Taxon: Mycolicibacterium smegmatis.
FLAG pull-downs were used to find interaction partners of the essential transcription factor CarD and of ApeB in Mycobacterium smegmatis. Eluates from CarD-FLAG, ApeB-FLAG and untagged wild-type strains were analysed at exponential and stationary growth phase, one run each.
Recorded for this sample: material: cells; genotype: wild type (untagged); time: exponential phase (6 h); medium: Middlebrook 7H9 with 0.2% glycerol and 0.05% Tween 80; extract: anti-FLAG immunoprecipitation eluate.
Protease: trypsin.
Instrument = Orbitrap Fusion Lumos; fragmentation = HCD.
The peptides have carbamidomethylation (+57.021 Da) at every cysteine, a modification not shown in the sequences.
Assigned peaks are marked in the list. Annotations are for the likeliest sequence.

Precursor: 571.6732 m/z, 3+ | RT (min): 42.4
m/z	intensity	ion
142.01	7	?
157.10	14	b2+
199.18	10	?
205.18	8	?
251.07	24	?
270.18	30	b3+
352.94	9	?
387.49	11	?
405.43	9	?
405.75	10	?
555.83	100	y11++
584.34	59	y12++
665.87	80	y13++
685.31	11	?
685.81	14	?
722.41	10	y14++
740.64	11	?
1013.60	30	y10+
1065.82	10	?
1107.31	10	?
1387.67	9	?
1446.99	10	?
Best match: GVLLYGPPGTGKTLLAR
Probability: 90%
Lower-ranked matches: nothing close
Mods: none
Molecular formula: C79H133N21O21
Calculated monoisotopic mass: 1711.9985 Da
Error: -0.4 ppm
Bond coverage: 6 of 16
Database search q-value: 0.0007
Organism: Mycolicibacterium smegmatis
Neutral mass: 1711.998 Da
Order not fixed by the main ion series: G1-V2, P8-R17